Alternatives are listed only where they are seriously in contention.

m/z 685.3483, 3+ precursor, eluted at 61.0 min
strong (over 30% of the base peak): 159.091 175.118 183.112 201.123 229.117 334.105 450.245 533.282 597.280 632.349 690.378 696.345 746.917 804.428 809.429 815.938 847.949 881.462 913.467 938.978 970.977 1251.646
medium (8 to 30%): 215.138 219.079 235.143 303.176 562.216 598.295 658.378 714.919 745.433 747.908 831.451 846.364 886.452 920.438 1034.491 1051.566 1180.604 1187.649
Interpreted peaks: y1 +R (175.118), y2 +Q (303.176), y3 +F (450.245), y4 +M[Oxidation] (597.280), y5 +V (696.345), y6 +L (809.429), y7 +K[GG] (1051.566), y8 +E (1180.604), y9 +A (1251.646), y10²⁺ +K (690.378), y11²⁺ +L (746.917), y12²⁺ +D (804.428), y13²⁺ +S (847.949), y14²⁺ +M (913.467), y15²⁺ +D (970.977), b2 +LD (229.117), b5 +MSD (562.216), y4-CH4SO (533.282), y5-CH4SO (632.349), y6-CH4SO (745.433), y9-CH4SO (1187.649), y10-CH4SO²⁺ (658.378), y11-CH4SO²⁺ (714.919), y14-CH4SO²⁺ (881.462), y15-CH4SO²⁺ (938.978), a2 (201.123), MS internal (219.079), DMS internal (334.105)
Hits: {"LDMSDLKAEK[GG]LVM[Oxidation]FQR": "firm"}
Molecular formula: C88H148N24O28S2
Theoretical neutral mass: 2053.0336 Da
Explained intensity: 82%
Bonds covered: 15 of 15
Neutral mass: 2053.023 Da
Order not shown by the fragments: none

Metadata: The sample material stems from Mus musculus. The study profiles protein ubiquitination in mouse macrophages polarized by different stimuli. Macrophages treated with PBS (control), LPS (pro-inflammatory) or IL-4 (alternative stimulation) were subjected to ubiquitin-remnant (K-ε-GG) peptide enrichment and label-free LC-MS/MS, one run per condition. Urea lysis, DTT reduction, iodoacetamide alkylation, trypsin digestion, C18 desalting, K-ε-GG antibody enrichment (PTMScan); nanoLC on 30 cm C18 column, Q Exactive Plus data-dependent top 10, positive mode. Proteins were subjected to digestion with trypsin. Spectra were acquired by HCD fragmentation.